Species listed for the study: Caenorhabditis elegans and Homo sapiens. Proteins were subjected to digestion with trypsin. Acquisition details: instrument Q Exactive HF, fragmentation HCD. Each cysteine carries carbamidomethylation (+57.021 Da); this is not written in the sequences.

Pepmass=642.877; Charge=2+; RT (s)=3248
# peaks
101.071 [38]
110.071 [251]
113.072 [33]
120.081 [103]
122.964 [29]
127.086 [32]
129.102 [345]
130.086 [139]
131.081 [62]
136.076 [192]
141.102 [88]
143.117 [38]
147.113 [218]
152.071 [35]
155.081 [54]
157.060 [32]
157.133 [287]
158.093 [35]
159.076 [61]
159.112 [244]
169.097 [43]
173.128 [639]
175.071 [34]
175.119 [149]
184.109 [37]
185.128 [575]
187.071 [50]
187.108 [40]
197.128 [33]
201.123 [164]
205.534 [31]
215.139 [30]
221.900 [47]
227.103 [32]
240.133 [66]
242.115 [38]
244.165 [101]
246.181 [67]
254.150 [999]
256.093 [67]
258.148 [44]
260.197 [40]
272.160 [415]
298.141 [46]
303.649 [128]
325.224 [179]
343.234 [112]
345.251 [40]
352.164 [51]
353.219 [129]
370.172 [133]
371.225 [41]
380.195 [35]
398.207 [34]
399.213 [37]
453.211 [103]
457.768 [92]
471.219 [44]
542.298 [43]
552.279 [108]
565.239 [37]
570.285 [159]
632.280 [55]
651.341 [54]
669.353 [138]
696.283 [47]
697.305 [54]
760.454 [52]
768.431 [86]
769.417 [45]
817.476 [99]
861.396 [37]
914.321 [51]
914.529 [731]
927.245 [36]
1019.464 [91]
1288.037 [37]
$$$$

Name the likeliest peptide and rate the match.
{"LASVPGSQTVVVK": 0.99}

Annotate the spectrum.
b3-H2O	254.150
y9	914.529
TV-CO internal	173.128
b2	185.128
b3	272.160
y1-H2O	129.102
a2	157.133
SV-CO internal	159.112
y1	147.113
TV internal	201.123
PGSQTV internal	570.285
y1-NH3	130.086
PGSQ internal	370.172
b4-H2O	353.219
a4	343.234
a3	244.165
y8	817.476
y9^2	457.768
y2	246.181
AS-CO internal	131.081
AS internal	159.076
PG internal	155.081
y7	760.454
PGSQT internal	471.219
SV-H2O internal	169.097
b4	371.225
y3	345.251
SV internal	187.108
PGS internal	242.115
immonium Q	101.071
VP internal	197.128
PG-CO internal	127.086

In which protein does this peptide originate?
Podocalyxin (PODXL, O00592, Homo sapiens), residues 399 to 411.

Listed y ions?
y1, y2, y3, y7, y8 and y9.

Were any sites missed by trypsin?
Zero.

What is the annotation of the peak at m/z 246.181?
m/z 246.181, ion y2, the last 2 residues (VK), charge 1+.